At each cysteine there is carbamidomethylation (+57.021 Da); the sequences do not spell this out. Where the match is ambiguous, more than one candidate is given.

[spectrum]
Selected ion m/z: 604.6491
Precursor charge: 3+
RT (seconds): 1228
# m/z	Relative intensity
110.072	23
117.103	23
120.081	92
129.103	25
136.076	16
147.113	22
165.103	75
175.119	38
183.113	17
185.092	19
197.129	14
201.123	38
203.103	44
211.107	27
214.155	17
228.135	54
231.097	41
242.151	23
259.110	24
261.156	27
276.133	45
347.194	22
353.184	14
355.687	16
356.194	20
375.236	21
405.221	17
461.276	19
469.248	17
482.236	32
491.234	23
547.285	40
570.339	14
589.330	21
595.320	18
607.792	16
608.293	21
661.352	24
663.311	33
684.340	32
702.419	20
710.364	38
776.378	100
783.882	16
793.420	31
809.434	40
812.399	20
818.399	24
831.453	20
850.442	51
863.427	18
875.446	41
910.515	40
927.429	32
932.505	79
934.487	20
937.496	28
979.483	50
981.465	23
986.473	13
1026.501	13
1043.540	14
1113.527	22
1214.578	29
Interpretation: KAHLMEVQVN(deam)GGTVAEK
Posterior probability: 0.90
Chemical formula: C77H130N22O26S; Precursor mass error: +0.4 ppm; Matched intensity: 27%; Precursor neutral mass: 1810.925 Da; Order not fixed by the main ion series: K1-E6, G11-V14, A15-E16
Peak annotations: 110.072 immonium H | 129.103 y(1)-H2O | 147.113 y(1) | 183.113 b(2)-NH3 | 347.194 y(3) | 355.687 b(6) 2+ | 405.221 b(7) 2+ | 469.248 b(8) 2+ | 607.792 y(12)-NH3 2+ | 608.293 y(12)-NH3 2+ isotope | 661.352 y(7) | 710.364 b(6) | 776.378 y(8) | 809.434 b(7) | 875.446 y(9) | 937.496 b(8) | 986.473 y(10)-NH3 | 1214.578 y(12)-NH3

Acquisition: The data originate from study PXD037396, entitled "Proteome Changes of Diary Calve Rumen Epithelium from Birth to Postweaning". Species: Bos taurus. The sample: strain: Holstein; material: rumen epithelium. The protease here was trypsin. Data were collected with HCD fragmentation on Q Exactive HF.